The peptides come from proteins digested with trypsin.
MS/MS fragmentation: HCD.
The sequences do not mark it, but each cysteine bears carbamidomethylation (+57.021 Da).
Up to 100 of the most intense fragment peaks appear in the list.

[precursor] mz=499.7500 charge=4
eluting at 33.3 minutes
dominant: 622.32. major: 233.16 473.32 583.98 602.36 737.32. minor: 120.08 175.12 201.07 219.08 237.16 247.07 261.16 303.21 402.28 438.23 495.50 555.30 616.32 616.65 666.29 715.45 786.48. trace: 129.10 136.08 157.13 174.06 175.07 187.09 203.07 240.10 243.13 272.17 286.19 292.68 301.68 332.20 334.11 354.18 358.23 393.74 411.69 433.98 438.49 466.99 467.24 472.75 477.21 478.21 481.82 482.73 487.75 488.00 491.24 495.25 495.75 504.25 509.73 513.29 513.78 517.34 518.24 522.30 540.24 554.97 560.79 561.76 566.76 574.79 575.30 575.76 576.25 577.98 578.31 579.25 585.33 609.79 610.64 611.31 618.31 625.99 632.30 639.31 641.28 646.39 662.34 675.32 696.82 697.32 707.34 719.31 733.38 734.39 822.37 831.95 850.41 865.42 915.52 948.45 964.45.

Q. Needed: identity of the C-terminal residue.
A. Arginine, R.

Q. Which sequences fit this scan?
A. MDSGYRKDQEALEAVKR
Estimated probability: 0.90
Close rivals: none found

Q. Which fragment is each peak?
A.
- 136.08: imm Y
- 175.07: int(DS-28)
- 175.12: y1
- 203.07: int(DS)
- 219.08: a2
- 237.16: y4(2+)
- 243.13: int(LE)
- 247.07: b2
- 286.19: y2-17
- 292.68: y5-18(2+)
- 301.68: y5(2+)
- 303.21: y2
- 334.11: b3
- 358.23: y6(2+)
- 393.74: y7(2+)
- 402.28: y3
- 438.23: y15(4+)
- 438.49: y15(4+) 13C
- 466.99: y16(4+)
- 467.24: y16(4+) 13C
- 473.32: y4
- 477.21: b8(2+)
- 495.25: precursor-18(4+)
- 495.50: precursor-17(4+)
- 495.75: precursor-17(4+) 13C
- 513.29: y9-18(2+)
- 513.78: y9-17(2+)
- 522.30: y9(2+)
- 554.97: y14(3+)
- 555.30: y14(3+) 13C
- 583.98: y15(3+)
- 585.33: y5-17
- 602.36: y5
- 622.32: y16(3+)
- 641.28: b11(2+)
- 715.45: y6
- 786.48: y7
- 831.95: y14(2+)
- 915.52: y8